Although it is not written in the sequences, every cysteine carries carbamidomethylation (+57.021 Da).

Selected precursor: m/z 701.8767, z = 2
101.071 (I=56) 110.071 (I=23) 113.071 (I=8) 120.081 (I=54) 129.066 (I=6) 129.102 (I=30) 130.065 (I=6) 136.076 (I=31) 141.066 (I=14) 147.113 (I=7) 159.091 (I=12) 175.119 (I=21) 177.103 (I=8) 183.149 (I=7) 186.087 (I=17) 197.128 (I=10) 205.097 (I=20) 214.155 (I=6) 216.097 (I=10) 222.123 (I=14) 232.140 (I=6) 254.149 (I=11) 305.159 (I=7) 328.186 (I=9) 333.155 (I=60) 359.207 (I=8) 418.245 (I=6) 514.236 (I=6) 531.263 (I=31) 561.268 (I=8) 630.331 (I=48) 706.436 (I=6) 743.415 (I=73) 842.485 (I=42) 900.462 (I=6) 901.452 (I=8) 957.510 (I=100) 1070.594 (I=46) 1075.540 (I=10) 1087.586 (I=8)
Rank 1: FGQIDVLVNNAGR (prob. 99%)
Mods: none
Molecular formula: C61H99N19O19
Theoretical neutral mass: 1401.7365 Da
Error: +1.7 ppm
Matched intensity: 72%
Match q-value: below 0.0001
Source protein: Dehydrogenase/reductase SDR family member 7 (DPMN_101897, A0A9D4LLX1)
Residues: 125-137
Precursor neutral mass: 1401.739 Da
Order not fixed by the main ion series: F1-G2, N9-A11
Explained peaks: [(101.071, "Q immonium"), (120.081, "F immonium"), (129.066, "int. AG"), (175.119, "y(1)+"), (177.103, "a(2)+"), (186.087, "int. GQ"), (205.097, "b(2)+"), (232.140, "y(2)+"), (305.159, "a(3)+"), (328.186, "int. IDV"), (333.155, "b(3)+"), (514.236, "y(5)-NH3+"), (531.263, "y(5)+"), (561.268, "b(5)+"), (630.331, "y(6)+"), (743.415, "y(7)+"), (842.485, "y(8)+"), (957.510, "y(9)+"), (1070.594, "y(10)+")]

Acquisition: Material from Dreissena polymorpha was analysed. Proteins were digested with trypsin. Analysis was carried out on Q Exactive.